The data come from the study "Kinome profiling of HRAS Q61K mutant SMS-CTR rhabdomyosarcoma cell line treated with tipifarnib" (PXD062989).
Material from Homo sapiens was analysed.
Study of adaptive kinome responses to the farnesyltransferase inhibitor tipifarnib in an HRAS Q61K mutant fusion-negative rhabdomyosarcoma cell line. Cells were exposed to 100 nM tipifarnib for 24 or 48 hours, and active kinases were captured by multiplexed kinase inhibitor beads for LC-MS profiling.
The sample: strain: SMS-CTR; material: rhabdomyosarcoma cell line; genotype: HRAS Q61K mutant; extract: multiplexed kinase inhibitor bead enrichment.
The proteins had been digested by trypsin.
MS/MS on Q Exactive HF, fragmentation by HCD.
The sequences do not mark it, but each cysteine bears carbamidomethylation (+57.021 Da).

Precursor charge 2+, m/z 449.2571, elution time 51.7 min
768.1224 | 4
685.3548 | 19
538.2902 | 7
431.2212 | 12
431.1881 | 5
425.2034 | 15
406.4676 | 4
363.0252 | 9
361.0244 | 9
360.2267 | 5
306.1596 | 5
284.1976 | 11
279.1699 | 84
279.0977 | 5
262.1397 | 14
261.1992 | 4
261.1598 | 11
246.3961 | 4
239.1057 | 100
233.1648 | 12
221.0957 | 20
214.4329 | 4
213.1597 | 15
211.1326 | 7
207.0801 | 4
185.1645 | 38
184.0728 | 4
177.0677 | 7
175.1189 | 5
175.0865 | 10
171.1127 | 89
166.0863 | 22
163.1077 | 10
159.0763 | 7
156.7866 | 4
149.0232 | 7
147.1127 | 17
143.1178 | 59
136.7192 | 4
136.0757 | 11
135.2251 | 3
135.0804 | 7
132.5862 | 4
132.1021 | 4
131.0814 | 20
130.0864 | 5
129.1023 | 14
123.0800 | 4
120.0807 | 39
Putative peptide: LVFLYDK (prob. 0.99)
PTMs: none; Formula: C45H68N8O11; Calculated mass: 896.5008 Da; Precursor error: -1.2 ppm; Share of listed intensity explained: 25%; Bond coverage: 5 of 6; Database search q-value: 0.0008; Observed mass: 896.500 Da
Ions assigned: 120.0807 imm. F, 129.1023 y1-H2O, 130.0864 y1-NH3, 136.0757 imm. Y, 147.1127 y1, 185.1645 a2, 213.1597 b2, 262.1397 y2, 360.2267 b3, 425.2034 y3, 538.2902 y4, 685.3548 y5